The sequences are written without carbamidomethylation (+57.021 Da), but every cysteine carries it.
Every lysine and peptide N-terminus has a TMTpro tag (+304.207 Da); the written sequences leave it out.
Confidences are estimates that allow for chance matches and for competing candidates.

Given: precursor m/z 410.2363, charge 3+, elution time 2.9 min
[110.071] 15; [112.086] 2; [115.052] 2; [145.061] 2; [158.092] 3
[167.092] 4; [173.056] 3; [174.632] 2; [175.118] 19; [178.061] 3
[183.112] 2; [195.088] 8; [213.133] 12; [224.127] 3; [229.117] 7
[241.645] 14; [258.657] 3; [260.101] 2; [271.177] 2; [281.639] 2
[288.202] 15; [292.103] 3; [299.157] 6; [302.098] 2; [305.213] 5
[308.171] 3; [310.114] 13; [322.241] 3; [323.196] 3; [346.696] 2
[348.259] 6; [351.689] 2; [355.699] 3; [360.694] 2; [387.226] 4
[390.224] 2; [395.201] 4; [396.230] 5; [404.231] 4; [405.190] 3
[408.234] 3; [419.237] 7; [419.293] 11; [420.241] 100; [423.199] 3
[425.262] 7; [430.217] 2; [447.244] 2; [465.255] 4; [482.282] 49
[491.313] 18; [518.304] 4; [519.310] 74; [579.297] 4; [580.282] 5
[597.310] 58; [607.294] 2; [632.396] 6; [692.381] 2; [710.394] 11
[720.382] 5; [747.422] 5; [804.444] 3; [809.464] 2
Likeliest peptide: DVLDGHLR [0.99]
PTMs: only the fixed ones
Elemental formula: C47[13C]7H90N14[15N]2O16
Calculated mass: 1227.6896 Da
Cleavages seen: 7 of 7
Source protein: Desmoplakin (DSP, P15924)
Position in protein: 1638-1645
Species: Homo sapiens
Observed mass: 1227.687 Da
Order not fixed by the main ion series: none
Peak identities:
110.071,imm. H
112.086,imm. R-NH3
145.061,int. DG-CO
158.092,y1-NH3
167.092,int. GH-CO
173.056,int. DG
175.118,y1
195.088,int. GH
213.133,y3^2
229.117,int. LD
241.645,y4^2
271.177,y2-NH3
288.202,y2
299.157,y5^2
305.213,tag ion
308.171,int. GHL
310.114,int. DGH
346.696,y6-H2O^2
355.699,y6^2
396.230,y7-H2O^2
404.231,prec-H2O^3
408.234,y3-NH3
420.241,b1
423.199,int. LDGH
425.262,y3
465.255,y4-NH3
482.282,y4
491.313,a2
519.310,b2
579.297,y5-H2O
580.282,y5-NH3
597.310,y5
632.396,b3
692.381,y6-H2O
710.394,y6
747.422,b4
804.444,b5
809.464,y7

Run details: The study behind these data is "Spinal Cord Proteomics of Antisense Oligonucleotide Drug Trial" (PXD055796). Taxon: Homo sapiens. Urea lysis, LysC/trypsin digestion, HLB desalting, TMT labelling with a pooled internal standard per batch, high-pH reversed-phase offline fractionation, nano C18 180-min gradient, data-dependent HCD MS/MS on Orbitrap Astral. The sample: run type: fraction series; material: spinal cord tissue; extract: high-pH reversed-phase peptide fraction; fraction: 57. Digestion was done with trypsin. Spectra were acquired by HCD fragmentation; the instrument was Orbitrap Astral.